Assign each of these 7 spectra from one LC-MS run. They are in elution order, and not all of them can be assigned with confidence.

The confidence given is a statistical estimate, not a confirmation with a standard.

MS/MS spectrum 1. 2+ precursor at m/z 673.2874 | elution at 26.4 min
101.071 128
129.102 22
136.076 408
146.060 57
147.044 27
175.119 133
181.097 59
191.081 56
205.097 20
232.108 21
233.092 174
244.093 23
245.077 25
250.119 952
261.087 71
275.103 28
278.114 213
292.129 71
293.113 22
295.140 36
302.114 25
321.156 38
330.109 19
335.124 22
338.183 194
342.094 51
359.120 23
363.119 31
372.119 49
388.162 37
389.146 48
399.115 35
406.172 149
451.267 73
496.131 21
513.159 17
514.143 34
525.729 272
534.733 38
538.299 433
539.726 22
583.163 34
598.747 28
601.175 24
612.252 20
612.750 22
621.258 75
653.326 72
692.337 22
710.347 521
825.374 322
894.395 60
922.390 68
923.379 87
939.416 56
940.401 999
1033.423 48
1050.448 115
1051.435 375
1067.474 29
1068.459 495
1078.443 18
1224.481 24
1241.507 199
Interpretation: NYQN[Deamidated]DGDSIYR
Match probability: 99%
Assigned peaks: 940.401: y8, 250.119: a2, 710.347: y6, 1068.459: y9, 538.299: y4, 136.076: Y immonium, 1051.435: y9-NH3, 825.374: y7, 525.729: y9-H2O 2+, 278.114: b2, 338.183: y2, 406.172: b3, 175.119: y1, 101.071: Q immonium, 1050.448: y9-H2O, 923.379: y8-NH3, 451.267: y3, 653.326: y5, 261.087: b2-NH3, 292.129: int. YQ, 922.390: y8-H2O, 389.146: b3-NH3, 321.156: y2-NH3, 534.733: y9 2+, 388.162: b3-H2O, 359.120: int. QN[Deamidated]D, 244.093: int. QN[Deamidated], 692.337: y6-H2O

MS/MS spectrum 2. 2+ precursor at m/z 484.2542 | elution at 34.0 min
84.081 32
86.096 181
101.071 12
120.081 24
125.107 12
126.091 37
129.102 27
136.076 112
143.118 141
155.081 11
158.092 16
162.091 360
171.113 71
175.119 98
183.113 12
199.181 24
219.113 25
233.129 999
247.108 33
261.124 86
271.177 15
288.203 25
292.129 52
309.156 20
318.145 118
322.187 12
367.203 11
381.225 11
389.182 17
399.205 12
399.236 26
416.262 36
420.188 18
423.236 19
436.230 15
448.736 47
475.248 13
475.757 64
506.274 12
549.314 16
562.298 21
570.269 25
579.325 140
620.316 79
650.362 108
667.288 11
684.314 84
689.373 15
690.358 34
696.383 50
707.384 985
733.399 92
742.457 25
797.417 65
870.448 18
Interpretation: [Delta:H(2)C(2)]-AYGAYQLR
Match probability: 85%
Assigned peaks: 233.129: a2, 707.384: y6, 86.096: L/I immonium, 579.325: y4, 318.145: b3, 136.076: Y immonium, 650.362: y5, 175.119: y1, 261.124: b2, 292.129: int. YQ, 416.262: y3, 690.358: y6-NH3, 399.236: y3-NH3, 288.203: y2, 562.298: y4-NH3, 870.448: y7, 420.188: int. GAYQ, 389.182: b4, 158.092: y1-NH3, 271.177: y2-NH3, 475.248: prec-H2O 2+, 101.071: Q immonium

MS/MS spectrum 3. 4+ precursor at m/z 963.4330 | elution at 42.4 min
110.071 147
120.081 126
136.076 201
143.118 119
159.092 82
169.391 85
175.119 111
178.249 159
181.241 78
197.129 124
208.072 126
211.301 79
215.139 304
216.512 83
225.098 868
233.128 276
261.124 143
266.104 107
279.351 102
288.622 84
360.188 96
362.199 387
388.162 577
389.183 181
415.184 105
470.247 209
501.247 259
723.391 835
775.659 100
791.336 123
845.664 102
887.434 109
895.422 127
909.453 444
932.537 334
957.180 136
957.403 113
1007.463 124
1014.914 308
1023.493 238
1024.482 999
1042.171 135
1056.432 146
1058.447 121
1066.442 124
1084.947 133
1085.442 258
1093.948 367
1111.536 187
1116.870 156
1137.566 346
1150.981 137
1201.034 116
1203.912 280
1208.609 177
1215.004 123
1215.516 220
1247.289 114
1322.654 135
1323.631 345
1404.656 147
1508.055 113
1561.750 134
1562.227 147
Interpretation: SHYIYDNYHLNC[Carbamidomethyl]FADDTGLEVDALN[Deamidated]GEPGVHSAR
Match probability: 90%
Assigned peaks: 1024.482: y10, 225.098: b2, 723.391: y7, 388.162: b3, 909.453: y9, 362.199: y7 2+, 1093.948: b18 2+, 1137.566: y11, 1323.631: y13, 1014.914: b16 2+, 501.247: b4, 1085.442: b18-NH3 2+, 1215.516: b20 2+ isotope, 470.247: y4, 136.076: Y immonium, 1208.609: y12, 110.071: H immonium, 1084.947: b18-H2O 2+, 120.081: F immonium, 1007.463: y10-NH3, 1215.004: b20 2+, 957.403: b15 2+, 175.119: y1, 415.184: int. EVDA

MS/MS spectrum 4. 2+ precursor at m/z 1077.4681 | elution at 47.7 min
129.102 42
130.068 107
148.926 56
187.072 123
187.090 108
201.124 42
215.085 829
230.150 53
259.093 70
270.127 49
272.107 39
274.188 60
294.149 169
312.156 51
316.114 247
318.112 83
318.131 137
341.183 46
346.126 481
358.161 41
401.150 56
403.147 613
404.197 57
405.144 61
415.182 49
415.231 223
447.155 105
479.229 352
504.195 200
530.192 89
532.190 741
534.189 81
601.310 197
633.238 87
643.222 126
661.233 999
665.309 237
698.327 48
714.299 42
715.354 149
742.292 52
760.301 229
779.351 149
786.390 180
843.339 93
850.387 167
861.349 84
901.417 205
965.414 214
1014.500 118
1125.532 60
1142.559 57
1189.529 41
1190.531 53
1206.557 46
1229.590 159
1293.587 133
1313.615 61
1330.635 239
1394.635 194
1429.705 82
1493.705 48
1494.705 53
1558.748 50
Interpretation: [Delta:H(2)C(2)]-MGMGEEVTSQIDANWGQM[Oxidation]K
Match probability: 90%
Assigned peaks: 661.233: b6, 215.085: b2, 532.190: b5, 403.147: b4, 346.126: b3, 479.229: y4, 316.114: int. GEE, 1330.635: y12-CH4SO, 665.309: y5, 760.301: b7, 415.231: y4-CH4SO, 965.414: y8, 901.417: y8-CH4SO, 504.195: a5, 601.310: y5-CH4SO, 1394.635: y12, 786.390: y7-CH4SO, 294.149: y2, 850.387: y7, 1229.590: y11-CH4SO, 715.354: y6-CH4SO, 779.351: y6, 318.131: a3, 1293.587: y11, 643.222: b6-H2O, 187.072: int. GE, 1014.500: y9-CH4SO, 187.090: a2, 130.068: a1, 447.155: int. MGEE, 843.339: b8-H2O, 633.238: a6, 861.349: b8, 318.112: int. MGE, 1429.705: y13-CH4SO, 259.093: int. EE, 404.197: y3-H2O, 1142.559: y10-CH4SO, 230.150: y2-CH4SO, 1190.531: b11 isotope, 1494.705: y13 isotope, 742.292: b7-H2O, 1558.748: y14-CH4SO, 415.182: int. GEEV, 1493.705: y13, 1206.557: y10, 129.102: y1-H2O, 201.124: int. VT, 358.161: int. EEV, 1189.529: b11

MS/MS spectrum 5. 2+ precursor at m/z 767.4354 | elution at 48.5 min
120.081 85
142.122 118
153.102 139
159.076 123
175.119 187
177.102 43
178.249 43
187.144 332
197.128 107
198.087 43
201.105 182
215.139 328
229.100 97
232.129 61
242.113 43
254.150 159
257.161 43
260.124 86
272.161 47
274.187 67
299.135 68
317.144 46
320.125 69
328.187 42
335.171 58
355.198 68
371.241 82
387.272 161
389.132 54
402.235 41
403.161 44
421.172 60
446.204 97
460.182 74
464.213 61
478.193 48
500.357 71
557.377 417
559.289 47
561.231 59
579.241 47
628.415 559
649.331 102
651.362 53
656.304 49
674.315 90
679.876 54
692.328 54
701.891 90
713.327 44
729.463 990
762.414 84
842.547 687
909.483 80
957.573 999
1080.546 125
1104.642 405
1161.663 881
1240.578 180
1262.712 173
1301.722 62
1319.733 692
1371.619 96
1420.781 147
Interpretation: ITGTGFDLTAGIIVR
Match probability: 99%
Assigned peaks: 957.573: y9, 729.463: y7, 1161.663: y11, 1319.733: y13, 842.547: y8, 628.415: y6, 557.377: y5, 1104.642: y10, 187.144: a2, 215.139: b2, 175.119: y1, 1262.712: y12, 387.272: y3, 254.150: b3-H2O, 1420.781: y14, 159.076: int. TG, 197.128: b2-H2O, 701.891: y14-H2O 2+, 674.315: b7-H2O, 260.124: int. TGT, 120.081: F immonium, 500.357: y4, 320.125: int. GFD, 355.198: b4-H2O, 274.187: y2, 1301.722: y13-H2O, 421.172: int. TGFD, 692.328: b7, 651.362: y13-H2O 2+, 559.289: b6-H2O, 272.161: b3, 317.144: int. TGTG, 242.113: int. TGT-H2O, 257.161: y2-NH3

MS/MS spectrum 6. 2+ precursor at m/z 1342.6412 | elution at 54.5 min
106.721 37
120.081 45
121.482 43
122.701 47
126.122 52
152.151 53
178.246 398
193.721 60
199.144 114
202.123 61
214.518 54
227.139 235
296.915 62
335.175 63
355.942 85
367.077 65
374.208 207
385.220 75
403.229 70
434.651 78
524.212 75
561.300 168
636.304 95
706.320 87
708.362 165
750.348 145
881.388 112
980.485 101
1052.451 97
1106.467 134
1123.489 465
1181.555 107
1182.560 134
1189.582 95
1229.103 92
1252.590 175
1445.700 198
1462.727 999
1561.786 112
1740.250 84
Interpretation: [Delta:H(2)C(2)]-TVFFDNMGNAVPLASNGSQFSAQQK
Match probability: 90%
Assigned peaks: 1462.727: y14, 1123.489: b10, 227.139: b2, 374.208: b3, 1445.700: y14-NH3, 1252.590: y12, 561.300: y5, 708.362: y6, 750.348: b6, 1106.467: b10-NH3, 1182.560: y11 isotope, 199.144: a2, 1561.786: y15, 881.388: b7, 1181.555: y11, 980.485: y9, 1052.451: b9, 636.304: b5, 385.220: y3-H2O, 524.212: int. FFDN, 403.229: y3, 120.081: F immonium

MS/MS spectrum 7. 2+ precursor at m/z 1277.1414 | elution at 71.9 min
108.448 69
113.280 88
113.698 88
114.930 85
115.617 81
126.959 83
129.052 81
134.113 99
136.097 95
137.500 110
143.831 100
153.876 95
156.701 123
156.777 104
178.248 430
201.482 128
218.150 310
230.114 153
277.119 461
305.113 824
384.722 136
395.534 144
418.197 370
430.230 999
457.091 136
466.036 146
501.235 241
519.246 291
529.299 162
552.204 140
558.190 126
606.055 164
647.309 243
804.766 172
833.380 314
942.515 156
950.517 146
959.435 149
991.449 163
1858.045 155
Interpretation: [Delta:H(2)C(2)]-DYITQWSYGVDETLTLLVPDAK
Match probability: 40%
Assigned peaks: 430.230: y4, 305.113: b2, 277.119: a2, 418.197: b3, 833.380: b6, 218.150: y2, 519.246: b4, 647.309: b5, 501.235: b4-H2O, 529.299: y5, 230.114: int. TQ

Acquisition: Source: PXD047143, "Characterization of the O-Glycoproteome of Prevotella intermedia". Species: Prevotella intermedia ATCC 25611 = DSM 20706. Recorded for this sample: strain: ATCC 25611. Enzymatic digestion was performed using trypsin. Spectra from Orbitrap Fusion Lumos.